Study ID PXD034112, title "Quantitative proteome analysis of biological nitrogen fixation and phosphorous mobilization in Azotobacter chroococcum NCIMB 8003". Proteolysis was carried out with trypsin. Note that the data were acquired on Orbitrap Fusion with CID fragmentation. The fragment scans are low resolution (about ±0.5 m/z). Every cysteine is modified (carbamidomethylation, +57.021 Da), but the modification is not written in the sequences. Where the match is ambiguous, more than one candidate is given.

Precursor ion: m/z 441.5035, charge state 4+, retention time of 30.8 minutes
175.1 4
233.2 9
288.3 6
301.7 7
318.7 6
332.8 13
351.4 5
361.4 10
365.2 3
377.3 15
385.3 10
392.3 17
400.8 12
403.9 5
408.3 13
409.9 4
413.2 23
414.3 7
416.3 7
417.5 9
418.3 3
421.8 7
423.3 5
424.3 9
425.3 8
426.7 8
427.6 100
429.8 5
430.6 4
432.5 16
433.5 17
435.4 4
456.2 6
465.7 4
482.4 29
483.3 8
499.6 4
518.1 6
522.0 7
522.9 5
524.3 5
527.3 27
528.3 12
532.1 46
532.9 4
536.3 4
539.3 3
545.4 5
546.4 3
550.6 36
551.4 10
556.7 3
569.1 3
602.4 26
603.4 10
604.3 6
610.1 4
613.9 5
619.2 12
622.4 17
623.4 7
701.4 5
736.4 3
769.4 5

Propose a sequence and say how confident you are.
RNNAAHGIEVVGEKLR
Estimated probability: 0.99
Could also be: none

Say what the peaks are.
b10(2+) = 532.1, y10(2+) = 550.6, b9(2+) = 482.4, b5 = 527.3, y5 = 602.4, y11(3+) = 413.2, b6(2+) = 332.8, b5 13C = 528.3, y7(2+) = 400.8, y11(2+) = 619.2, y5 13C = 603.4, b3 = 385.3, b7(2+) or y10-H2O(3+) = 361.4, y9(2+) = 522.0, y3 = 416.3, y2 = 288.3, b4 = 456.2, y4 = 545.4, y6 = 701.4, y1 = 175.1

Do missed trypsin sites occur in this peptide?
2 missed: after R1 and K14.

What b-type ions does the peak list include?
b3, b4, b5, b6, b9 and b10.

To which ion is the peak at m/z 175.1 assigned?
Ion y1 is the peak at m/z 175.1: the last residue (R), charge 1+.